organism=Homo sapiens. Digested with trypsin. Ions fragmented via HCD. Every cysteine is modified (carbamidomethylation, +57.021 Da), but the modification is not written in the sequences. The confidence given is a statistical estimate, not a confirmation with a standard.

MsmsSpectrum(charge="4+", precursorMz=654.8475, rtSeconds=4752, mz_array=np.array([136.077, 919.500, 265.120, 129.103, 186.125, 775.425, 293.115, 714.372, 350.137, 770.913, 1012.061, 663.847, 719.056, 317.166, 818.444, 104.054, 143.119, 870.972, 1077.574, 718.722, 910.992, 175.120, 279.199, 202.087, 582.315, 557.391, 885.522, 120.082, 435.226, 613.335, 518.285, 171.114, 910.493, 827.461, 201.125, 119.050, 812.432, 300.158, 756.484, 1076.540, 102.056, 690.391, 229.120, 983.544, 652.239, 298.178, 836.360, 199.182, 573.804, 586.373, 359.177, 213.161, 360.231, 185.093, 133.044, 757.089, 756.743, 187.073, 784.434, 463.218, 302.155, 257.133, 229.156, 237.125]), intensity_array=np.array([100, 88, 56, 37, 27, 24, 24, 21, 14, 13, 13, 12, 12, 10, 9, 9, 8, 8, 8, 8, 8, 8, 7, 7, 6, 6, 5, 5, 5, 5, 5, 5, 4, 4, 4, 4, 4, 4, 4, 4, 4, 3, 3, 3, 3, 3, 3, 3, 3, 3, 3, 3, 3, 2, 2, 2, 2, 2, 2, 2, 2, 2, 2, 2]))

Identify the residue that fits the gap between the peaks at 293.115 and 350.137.
Observed difference: 57.022. Matching residue: glycine (G). Residue mass: 57.021.

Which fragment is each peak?
y1 at 175.120; y4 at 557.391; y4++ at 279.199; y8++ at 518.285; y9++ at 582.315; y10++ at 663.847; y11++ at 714.372; y12++ at 770.913; y13++ at 827.461; y14++ at 870.972; y15++ at 919.500; y15+++ at 613.335; y16++ at 983.544; y17++ at 1012.061; y18++ at 1077.574; y18+++ at 718.722; y20+++ at 775.425; y21+++ at 818.444; b2 at 293.115; b3 at 350.137; b4 at 463.218; y6-NH3 at 784.434; y9-NH3++ at 573.804; y15-H2O++ at 910.493; y15-NH3++ at 910.992; a2 at 265.120; a4 at 435.226; internal-GL-CO at 143.119; internal-GL at 171.114; internal-PS at 185.093; internal-GK at 186.125; internal-EG at 187.073; internal-SI at 201.125; internal-DL at 229.120; internal-PSI at 298.178; internal-EGL at 300.158; internal-GLM at 302.155; internal-MGK at 317.166; internal-GLMG at 359.177; E immonium at 102.056; M immonium at 104.054; Y immonium at 136.077; y18+++ isotope at 719.056

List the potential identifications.
- YEGLMGKPSILTYQYAEDLIRR | 99%

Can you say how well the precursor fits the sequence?
Expected m/z 654.8427; deviation +7.3 ppm.

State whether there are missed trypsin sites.
1 skipped, after R21.

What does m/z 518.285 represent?
m/z 518.285 represents y8++, namely the last 8 residues (YAEDLIRR), charge 2+.